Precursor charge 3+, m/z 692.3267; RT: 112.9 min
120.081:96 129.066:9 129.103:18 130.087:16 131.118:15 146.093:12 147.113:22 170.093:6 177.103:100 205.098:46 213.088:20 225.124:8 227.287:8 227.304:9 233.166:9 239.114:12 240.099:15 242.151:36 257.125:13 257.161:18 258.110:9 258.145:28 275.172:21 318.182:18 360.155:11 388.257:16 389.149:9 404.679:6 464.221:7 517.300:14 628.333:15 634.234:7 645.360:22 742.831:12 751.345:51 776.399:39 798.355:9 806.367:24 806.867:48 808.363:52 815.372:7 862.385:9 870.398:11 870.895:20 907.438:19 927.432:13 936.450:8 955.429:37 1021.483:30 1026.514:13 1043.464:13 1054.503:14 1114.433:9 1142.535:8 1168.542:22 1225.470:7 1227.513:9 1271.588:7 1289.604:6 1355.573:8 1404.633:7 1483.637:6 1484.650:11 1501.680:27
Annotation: 120.081 immonium F, 129.103 y1-H2O, 130.087 y1-NH3, 147.113 y1, 177.103 a2, 205.098 b2, 240.099 QE-H2O internal, 242.151 LQ internal, 257.125 QQ internal, 257.161 y2-H2O, 258.110 QE internal, 258.145 y2-NH3, 275.172 y2, 318.182 b3, 388.257 y3, 389.149 MQE internal, 517.300 y4, 628.333 y5-NH3, 645.360 y5, 742.831 y12-NH3^2+, 751.345 y12^2+, 776.399 y6, 806.367 y13-H2O^2+, 806.867 y13-NH3^2+, 808.363 b7, 815.372 y13^2+, 870.398 y14-H2O^2+, 870.895 y14-NH3^2+, 907.438 y7, 927.432 y15-NH3^2+, 955.429 b8, 1021.483 y8, 1054.503 b9, 1168.542 b10, 1404.633 y11, 1484.650 y12-NH3, 1501.680 y12
Likeliest peptide: GFLQQPDFVNMMQEIQK, carrying a sodium ion in place of a proton (+21.982 Da) at an undetermined site
Est. probability: 90%
Neutral mass: 2073.958 Da

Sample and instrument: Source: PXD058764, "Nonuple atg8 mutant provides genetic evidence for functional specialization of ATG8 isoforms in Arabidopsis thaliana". Species of origin: Arabidopsis thaliana. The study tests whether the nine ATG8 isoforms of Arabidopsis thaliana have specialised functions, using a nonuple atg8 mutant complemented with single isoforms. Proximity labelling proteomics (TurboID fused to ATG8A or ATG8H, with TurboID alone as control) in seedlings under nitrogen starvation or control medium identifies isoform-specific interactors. Sample details: strain: Col-0; material: seedlings, 7-day-old; extract: streptavidin pull-down of biotinylated proteins, on-bead trypsin digest. Proteins were subjected to digestion with trypsin. Tandem mass spectra were obtained on Orbitrap Exploris 480 by means of HCD fragmentation.